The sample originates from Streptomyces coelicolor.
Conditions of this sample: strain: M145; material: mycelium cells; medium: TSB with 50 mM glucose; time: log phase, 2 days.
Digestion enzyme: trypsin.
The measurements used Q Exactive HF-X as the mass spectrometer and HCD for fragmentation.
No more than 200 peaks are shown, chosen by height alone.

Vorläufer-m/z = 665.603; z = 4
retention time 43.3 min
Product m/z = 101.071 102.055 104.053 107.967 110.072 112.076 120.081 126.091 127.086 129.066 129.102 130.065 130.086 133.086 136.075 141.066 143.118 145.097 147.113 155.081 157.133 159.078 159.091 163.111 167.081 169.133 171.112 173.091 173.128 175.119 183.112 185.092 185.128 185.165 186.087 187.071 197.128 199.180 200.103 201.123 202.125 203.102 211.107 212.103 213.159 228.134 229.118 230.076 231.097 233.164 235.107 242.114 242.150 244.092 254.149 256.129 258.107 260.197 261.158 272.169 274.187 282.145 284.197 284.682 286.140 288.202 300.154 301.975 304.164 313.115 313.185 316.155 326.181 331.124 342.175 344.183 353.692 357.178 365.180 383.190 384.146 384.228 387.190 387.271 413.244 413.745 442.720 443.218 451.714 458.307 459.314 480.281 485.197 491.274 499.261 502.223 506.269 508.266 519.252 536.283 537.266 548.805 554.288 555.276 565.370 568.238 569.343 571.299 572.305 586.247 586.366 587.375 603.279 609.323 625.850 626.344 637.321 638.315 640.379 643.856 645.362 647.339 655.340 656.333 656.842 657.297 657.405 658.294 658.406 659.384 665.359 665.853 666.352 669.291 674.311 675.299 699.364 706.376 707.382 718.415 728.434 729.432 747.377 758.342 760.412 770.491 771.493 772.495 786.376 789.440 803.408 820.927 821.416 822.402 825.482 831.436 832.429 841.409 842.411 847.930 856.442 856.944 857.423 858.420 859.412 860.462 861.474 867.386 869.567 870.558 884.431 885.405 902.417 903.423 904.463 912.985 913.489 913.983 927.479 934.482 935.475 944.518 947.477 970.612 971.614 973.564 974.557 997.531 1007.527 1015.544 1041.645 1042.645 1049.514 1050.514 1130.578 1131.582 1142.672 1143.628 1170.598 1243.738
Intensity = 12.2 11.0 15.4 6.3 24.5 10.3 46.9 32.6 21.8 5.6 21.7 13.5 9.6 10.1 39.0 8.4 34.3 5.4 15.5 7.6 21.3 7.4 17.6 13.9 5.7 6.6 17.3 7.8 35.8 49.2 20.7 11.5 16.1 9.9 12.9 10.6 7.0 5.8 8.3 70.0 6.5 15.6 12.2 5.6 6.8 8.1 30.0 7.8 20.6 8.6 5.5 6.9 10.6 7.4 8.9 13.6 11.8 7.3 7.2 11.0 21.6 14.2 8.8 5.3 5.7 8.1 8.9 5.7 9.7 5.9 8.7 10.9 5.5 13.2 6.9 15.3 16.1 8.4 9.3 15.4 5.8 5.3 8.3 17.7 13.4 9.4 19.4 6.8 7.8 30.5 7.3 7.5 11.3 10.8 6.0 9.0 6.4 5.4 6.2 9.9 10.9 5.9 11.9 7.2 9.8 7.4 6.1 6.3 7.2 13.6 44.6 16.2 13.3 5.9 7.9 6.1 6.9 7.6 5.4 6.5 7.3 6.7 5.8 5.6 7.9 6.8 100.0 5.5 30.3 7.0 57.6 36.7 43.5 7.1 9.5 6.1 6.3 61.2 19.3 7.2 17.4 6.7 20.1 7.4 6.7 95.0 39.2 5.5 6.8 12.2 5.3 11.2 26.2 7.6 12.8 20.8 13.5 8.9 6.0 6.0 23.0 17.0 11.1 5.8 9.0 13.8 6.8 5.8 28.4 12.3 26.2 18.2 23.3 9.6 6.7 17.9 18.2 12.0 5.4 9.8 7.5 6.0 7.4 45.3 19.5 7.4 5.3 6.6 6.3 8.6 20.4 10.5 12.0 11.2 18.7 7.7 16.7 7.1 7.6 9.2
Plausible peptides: {"EVATK[+42.0106]TNDIAGDGTTTATVLAQALVR with an M+1 precursor": "65%", "EVATK[+42.0106]TN[+0.9840]DIAGDGTTTATVLAQALVR": "30%"}
From protein: Chaperonin GroEL 1 (groEL1, P40171) | Location: 75-100 | Observed mass: 2658.383 Da (M+1 peak)
Ions assigned for the first candidate: immonium Q 101.07, a1 102.06, immonium K(ac)-NH3 126.09, immonium K(ac) 143.12, y1 175.12, a2 201.12, a2 13C 202.13, b2-H2O 211.11, b2 229.12, internal-GDG 230.08, internal-IAG 242.15, internal-AGD 244.09, y2 274.19, b3-H2O 282.15, internal-VLA 284.20, b3 300.15, internal-TND-H2O 313.12, internal-LAQ 313.19, internal-TND 331.12, internal-DIAG 357.18, b4-H2O 383.19, y3 387.27, y4 458.31, y4 13C 459.31, b5-NH3 554.29, y5-NH3 569.34, b5 571.30, b5 13C 572.31, y5 586.37, y5 13C 587.38, y6-NH3 640.38, b6-NH3 655.34, y6 657.41, y6 13C 658.41, y7 770.49, y7 13C 771.49, y7 13C2 772.50, y8 869.57, y9 970.61, y9 13C 971.61, y10 1041.65, y10 13C 1042.65, y11 1142.67, y12 1243.74